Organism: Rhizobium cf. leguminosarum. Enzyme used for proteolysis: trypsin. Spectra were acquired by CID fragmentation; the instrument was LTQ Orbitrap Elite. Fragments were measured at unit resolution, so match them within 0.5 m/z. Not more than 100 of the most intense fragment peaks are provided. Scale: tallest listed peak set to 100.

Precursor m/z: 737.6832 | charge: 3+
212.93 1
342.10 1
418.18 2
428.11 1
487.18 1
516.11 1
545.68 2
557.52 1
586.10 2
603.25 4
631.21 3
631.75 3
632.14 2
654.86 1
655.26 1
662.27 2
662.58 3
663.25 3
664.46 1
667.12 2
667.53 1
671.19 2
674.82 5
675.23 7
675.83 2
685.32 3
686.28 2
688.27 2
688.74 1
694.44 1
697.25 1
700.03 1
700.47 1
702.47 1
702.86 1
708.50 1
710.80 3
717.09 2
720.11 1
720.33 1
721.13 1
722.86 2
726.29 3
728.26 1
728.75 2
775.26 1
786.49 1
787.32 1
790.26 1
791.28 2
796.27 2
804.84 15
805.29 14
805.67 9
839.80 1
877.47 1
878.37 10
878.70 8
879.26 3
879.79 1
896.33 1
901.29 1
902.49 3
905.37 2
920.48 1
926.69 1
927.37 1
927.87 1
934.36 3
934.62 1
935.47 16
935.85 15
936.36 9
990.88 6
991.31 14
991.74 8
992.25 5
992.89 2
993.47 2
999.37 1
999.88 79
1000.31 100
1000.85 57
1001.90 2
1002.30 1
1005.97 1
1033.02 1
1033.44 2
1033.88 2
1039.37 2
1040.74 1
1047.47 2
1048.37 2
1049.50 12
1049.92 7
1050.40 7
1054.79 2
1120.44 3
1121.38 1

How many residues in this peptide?
Peptide length = 18 residues.

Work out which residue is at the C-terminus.
Lysine, symbol K.

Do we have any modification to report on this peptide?
No, nothing to report.

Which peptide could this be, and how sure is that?
IVENFMESGNRPEWMIMK
Estimated confidence: confident

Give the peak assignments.
934.36 y7
674.82 y11^2+
804.84 y13^2+
878.37 y14^2+
935.47 y15^2+
1000.31 y16^2+
1049.50 y17^2+
603.25 b5
991.74 y16-NH3^2+